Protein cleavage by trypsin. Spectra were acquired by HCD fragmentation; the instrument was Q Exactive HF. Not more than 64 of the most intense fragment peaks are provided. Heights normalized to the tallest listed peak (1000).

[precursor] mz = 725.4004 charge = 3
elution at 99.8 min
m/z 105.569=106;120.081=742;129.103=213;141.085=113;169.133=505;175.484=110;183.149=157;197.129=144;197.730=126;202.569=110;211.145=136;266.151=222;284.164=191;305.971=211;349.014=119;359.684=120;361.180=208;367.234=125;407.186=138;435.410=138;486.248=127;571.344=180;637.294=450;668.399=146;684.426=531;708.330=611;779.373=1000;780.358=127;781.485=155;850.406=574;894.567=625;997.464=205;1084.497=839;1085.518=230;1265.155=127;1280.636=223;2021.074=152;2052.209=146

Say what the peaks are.
mz,ion
120.081,imm F
169.133,int PV-CO
183.149,int IP-CO
197.129,int PV
211.145,int IP
361.180,y3
571.344,b5
637.294,y5
684.426,b6
708.330,y6
779.373,y7
781.485,b7
850.406,y8
894.567,b8
997.464,y9
1084.497,y10
1280.636,y12

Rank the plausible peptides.
IKVTEIPIPVSFAAAFEGER [confident, 99%]

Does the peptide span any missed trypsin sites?
1, C-terminal to K2.

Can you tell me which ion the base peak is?
The m/z 779.373 peak is y7, meaning the last 7 residues (AAFEGER), charge 1+.

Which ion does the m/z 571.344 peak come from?
The ion at m/z 571.344 is b5, corresponding to the first 5 residues (IKVTE), charge 1+.